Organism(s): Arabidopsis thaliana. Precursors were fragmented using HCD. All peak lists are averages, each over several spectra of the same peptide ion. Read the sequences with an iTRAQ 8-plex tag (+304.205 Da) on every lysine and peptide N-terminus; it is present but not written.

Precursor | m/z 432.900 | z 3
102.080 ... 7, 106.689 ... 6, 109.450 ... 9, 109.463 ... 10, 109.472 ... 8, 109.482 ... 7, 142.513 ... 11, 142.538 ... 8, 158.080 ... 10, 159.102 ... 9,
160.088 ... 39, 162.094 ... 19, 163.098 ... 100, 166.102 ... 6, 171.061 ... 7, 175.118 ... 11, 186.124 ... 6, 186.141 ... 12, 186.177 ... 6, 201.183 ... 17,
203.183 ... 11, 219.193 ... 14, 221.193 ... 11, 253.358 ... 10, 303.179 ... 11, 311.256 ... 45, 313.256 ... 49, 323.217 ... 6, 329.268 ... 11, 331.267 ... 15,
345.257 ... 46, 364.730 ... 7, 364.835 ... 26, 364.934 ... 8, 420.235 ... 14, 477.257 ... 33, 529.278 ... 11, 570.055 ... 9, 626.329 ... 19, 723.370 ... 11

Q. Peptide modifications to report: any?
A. Negative.

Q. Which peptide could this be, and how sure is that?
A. DGPPPPEQR (confidence 0.99)

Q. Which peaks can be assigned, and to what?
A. 175.118 is y1 | 303.179 is y2 | 529.278 is y4 | 626.329 is y5 | 723.370 is y6 | 420.235 is b1 | 477.257 is b2

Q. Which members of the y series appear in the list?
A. y1, y2, y4, y5 and y6.

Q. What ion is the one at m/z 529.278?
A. The peak at m/z 529.278 belongs to y4, i.e. the last 4 residues (PEQR), charge 1+.

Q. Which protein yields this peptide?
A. Multiple organellar RNA editing factor 9, chloroplastic (MORF9, Q9LPZ1), residues 212 to 220.